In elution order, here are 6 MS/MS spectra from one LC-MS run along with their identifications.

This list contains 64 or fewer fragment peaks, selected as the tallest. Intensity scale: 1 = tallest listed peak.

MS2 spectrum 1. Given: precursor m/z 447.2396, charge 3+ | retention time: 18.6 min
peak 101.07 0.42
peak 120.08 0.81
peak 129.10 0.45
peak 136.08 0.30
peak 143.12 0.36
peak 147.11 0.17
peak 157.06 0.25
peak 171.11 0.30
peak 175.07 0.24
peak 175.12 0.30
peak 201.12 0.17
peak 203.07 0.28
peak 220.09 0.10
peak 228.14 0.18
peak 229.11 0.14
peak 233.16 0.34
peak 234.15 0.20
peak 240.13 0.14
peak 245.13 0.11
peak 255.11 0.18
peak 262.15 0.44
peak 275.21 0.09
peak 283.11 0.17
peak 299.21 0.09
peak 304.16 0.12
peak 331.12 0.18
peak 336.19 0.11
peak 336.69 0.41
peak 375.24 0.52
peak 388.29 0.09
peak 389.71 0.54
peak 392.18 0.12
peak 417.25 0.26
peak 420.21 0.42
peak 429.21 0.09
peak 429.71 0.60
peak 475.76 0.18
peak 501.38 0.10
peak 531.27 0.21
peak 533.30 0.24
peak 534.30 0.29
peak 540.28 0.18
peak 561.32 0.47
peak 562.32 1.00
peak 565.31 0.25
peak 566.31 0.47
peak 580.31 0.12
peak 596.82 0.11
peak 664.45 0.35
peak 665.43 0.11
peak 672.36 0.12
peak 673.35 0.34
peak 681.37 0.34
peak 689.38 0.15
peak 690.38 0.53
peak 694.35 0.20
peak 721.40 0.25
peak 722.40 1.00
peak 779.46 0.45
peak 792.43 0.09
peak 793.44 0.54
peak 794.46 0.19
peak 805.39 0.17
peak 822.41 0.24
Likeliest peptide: FIEKQNYLER - very strong, 99%
Interpreted peaks: imm(Q) = 101.07, imm(F) = 120.08, imm(Y) = 136.08, y1 = 175.12, a2 = 233.16, y2 = 304.16, y3 = 417.25, y7++ = 475.76, y8-H2O++ = 531.27, y8++ = 540.28, y4 = 580.31, y9++ = 596.82, y5 = 694.35, y6-NH3 = 805.39, y6 = 822.41
Probable second peptide in the scan: SDQWISR (2+), giving b2 = 203.07, y2 = 262.15, b3 = 331.12, y3 = 375.24, y4 = 561.32, y5 = 689.38

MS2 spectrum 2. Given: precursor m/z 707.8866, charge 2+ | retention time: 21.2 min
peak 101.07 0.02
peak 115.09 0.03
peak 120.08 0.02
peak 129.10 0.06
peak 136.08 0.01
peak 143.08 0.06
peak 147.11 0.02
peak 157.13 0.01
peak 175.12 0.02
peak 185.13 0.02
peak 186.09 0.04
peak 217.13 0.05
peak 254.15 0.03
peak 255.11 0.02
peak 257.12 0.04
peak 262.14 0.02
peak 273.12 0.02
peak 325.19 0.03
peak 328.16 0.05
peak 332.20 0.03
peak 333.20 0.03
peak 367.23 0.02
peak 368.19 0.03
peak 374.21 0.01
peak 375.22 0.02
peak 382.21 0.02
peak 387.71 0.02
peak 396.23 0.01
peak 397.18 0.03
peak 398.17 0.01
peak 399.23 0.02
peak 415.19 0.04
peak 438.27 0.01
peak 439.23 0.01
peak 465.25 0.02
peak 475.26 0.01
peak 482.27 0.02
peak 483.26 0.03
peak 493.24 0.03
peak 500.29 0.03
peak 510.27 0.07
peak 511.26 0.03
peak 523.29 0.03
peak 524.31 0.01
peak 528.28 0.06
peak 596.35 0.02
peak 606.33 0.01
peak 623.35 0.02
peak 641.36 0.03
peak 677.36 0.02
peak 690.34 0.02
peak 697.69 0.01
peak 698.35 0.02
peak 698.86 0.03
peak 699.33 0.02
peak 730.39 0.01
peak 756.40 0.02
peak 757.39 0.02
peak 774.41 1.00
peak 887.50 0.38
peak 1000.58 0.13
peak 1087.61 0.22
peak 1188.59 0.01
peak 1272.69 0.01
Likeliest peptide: AAGQSIIPTTTGAAR - very strong, 99%
Interpreted peaks: imm(Q) = 101.07, a2 = 115.09, b2 = 143.08, y1 = 175.12, internal GQ = 186.09, internal GQS-H2O = 255.11, internal AGQ = 257.12, internal GQS = 273.12, b4 = 328.16, y4 = 374.21, y8++ = 387.71, b5-H2O = 397.18, b5-NH3 = 398.17, b5 = 415.19, y5 = 475.26, b6-H2O = 510.27, b6 = 528.28, b7-H2O = 623.35, b7 = 641.36, y7 = 677.36, y8-H2O = 756.40, y8-NH3 = 757.39, y8 = 774.41, y9 = 887.50, y10 = 1000.58, y11 = 1087.61, y13 = 1272.69

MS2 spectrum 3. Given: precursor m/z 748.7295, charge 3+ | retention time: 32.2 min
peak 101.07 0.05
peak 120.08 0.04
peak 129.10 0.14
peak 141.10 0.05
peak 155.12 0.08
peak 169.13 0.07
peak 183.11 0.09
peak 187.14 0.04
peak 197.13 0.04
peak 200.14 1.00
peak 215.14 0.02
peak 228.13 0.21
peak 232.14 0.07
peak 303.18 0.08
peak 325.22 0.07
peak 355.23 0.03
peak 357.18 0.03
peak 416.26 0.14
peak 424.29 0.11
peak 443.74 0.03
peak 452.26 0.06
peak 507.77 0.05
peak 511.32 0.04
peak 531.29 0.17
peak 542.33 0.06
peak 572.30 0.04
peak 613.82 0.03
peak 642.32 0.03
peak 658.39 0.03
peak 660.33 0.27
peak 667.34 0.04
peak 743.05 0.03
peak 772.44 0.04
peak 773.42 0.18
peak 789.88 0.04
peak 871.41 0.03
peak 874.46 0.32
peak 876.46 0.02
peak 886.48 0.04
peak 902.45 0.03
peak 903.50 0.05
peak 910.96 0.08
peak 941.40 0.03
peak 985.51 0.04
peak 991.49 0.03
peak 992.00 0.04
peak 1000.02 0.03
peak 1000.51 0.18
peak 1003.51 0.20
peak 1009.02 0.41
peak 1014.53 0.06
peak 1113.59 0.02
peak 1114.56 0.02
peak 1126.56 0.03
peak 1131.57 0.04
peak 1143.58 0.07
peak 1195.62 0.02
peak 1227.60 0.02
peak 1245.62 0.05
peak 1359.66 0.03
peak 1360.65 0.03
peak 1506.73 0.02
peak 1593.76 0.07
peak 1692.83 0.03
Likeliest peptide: NIPVKVSFNNQETLEDLAGR - very strong, 99%
Interpreted peaks: imm(Q) = 101.07, imm(F) = 120.08, internal PV-CO = 169.13, internal TL-CO = 187.14, internal PV = 197.13, a2 = 200.14, internal TL = 215.14, b2 = 228.13, y2 = 232.14, y3 = 303.18, internal PVK = 325.22, internal DLAG = 357.18, y4 = 416.26, internal PVKV = 424.29, internal PVKVS = 511.32, y5 = 531.29, y6-H2O = 642.32, internal PVKVSF = 658.39, y6 = 660.33, parent-NH3+++ = 743.05, y7 = 773.42, y8 = 874.46, y16-NH3++ = 902.45, y16++ = 910.96, y9-H2O = 985.51, y18-H2O++ = 1000.02, y18-NH3++ = 1000.51, y9 = 1003.51, y18++ = 1009.02, y10 = 1131.57, y11-H2O = 1227.60, y11 = 1245.62, y12 = 1359.66, y13 = 1506.73, y14 = 1593.76, y15 = 1692.83

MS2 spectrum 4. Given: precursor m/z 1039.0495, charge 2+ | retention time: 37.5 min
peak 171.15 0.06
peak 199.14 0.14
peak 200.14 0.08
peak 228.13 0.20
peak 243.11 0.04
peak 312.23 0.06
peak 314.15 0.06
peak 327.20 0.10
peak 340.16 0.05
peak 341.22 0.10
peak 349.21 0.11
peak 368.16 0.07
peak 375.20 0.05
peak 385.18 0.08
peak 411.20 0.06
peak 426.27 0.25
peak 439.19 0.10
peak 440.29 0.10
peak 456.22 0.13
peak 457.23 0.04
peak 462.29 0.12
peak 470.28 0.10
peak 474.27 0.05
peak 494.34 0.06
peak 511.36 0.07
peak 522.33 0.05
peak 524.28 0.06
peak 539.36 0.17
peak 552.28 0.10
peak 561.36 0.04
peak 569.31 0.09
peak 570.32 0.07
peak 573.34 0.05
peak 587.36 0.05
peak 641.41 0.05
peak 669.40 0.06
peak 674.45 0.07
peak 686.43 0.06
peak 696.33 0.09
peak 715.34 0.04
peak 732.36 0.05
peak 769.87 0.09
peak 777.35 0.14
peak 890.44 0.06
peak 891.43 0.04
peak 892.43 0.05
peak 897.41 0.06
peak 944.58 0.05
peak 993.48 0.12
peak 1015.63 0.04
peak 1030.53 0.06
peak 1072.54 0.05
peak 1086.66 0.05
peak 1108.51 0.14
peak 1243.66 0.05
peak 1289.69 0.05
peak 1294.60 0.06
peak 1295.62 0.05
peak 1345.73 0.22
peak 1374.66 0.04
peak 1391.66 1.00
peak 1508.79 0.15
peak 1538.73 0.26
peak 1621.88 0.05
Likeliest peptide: VVLNIFPSVDTGTC[+71.0371]AQSVR - strong, 90%
Interpreted peaks: a2 = 171.15, b2 = 199.14, internal LN-CO = 200.14, internal LN = 228.13, b3 = 312.23, internal VLN = 327.20, internal LNI = 341.22, internal NIF = 375.20, b4 = 426.27, internal VLNI = 440.29, a5 = 511.36, b5-NH3 = 522.33, b5 = 539.36, b6-NH3 = 669.40, b6 = 686.43, y13++ = 696.33, y14++ = 769.87, y8 = 892.43, y9 = 993.48, parent-NH3++ = 1030.53, y10 = 1108.51, y12 = 1294.60, y13 = 1391.66, y14 = 1538.73

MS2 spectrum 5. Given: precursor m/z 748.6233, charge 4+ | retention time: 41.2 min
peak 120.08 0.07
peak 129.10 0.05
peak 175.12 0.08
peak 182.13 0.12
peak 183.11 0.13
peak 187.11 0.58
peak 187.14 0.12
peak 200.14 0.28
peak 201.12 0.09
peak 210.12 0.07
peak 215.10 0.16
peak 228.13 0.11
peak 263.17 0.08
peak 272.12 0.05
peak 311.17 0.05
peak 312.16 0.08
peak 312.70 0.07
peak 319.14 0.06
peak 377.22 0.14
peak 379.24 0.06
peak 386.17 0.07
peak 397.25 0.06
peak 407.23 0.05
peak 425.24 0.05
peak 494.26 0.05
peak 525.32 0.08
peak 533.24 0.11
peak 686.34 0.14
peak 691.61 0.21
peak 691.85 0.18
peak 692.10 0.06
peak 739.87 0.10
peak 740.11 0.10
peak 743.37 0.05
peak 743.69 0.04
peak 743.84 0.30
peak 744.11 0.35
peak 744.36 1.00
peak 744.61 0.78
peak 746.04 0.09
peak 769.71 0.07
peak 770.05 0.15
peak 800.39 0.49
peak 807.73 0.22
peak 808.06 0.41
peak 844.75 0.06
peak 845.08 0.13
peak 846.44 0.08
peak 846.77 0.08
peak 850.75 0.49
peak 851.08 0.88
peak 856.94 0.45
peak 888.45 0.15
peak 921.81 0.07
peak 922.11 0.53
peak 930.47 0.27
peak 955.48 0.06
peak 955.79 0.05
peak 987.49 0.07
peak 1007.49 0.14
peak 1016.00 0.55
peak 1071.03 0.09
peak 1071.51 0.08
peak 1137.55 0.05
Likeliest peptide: QVTIENATESDRIFSMLMGDEVPPRR - strong, 90%
Interpreted peaks: imm(F) = 120.08, y1 = 175.12, a2 = 200.14, b2-H2O = 210.12, b2 = 228.13, y4++ = 263.17, b3-H2O = 311.17, b3-NH3 = 312.16, y5++ = 312.70, y6++ = 377.22, b4-NH3 = 425.24, y4 = 525.32, parent-H2O++++ = 744.11, parent-NH3++++ = 744.36, parent-NH3++++ iso1 = 744.61, y19+++ = 746.04, y20+++ = 769.71, y20+++ iso1 = 770.05, y21+++ = 807.73, y21+++ iso1 = 808.06, y22+++ = 850.75, y23+++ = 888.45, y24+++ = 922.11

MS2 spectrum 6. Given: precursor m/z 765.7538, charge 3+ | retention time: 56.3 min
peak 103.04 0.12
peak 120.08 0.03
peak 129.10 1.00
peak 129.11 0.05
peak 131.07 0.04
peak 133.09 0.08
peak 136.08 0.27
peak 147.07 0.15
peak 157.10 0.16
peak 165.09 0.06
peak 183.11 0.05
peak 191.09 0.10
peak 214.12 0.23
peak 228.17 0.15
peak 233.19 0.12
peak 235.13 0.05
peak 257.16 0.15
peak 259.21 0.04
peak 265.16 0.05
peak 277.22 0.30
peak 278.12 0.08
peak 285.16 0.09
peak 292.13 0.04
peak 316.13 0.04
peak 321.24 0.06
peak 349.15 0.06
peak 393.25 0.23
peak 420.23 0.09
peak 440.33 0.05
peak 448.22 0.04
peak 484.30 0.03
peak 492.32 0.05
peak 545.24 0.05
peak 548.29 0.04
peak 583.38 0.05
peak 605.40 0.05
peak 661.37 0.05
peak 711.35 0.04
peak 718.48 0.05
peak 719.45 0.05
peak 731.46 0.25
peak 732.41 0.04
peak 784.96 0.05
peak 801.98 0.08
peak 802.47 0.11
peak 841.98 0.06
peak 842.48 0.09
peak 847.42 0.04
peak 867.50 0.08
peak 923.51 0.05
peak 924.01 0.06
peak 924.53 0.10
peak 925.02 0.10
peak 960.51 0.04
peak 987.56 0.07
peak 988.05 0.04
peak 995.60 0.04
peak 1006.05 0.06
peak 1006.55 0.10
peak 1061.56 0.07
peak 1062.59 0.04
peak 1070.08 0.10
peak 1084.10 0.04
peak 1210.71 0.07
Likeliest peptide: GVGAYNMSQADLLKELLVKVF - very strong, 99%
Interpreted peaks: imm(F) = 120.08, a2 = 129.10, imm(Y) = 136.08, b2 = 157.10, b3 = 214.12, internal VK = 228.17, a4 = 257.16, y2 = 265.16, internal YN = 278.12, b4 = 285.16, internal GAY = 292.13, internal AYN = 349.15, y3 = 393.25, internal LVKV = 440.33, b5 = 448.22, y4 = 492.32, b6-NH3 = 545.24, y5 = 605.40, y6 = 718.48, y14++ = 801.98, y14++ iso1 = 802.47, y15++ = 867.50, y16++ = 924.53, y17++ = 1006.05, y17++ iso1 = 1006.55, y19-NH3++ = 1061.56, y19++ = 1070.08

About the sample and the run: The study covers Cellulophaga lytica and Pseudosulfitobacter pseudonitzschiae. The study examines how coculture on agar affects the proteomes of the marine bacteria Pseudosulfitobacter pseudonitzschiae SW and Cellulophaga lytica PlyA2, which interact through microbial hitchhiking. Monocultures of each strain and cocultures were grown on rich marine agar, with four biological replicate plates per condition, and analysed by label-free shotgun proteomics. The sample: material: cells from agar colonies; medium: RMAR agar (1.2% agar). Digestion: trypsin. Setup: Orbitrap Exploris 480, HCD.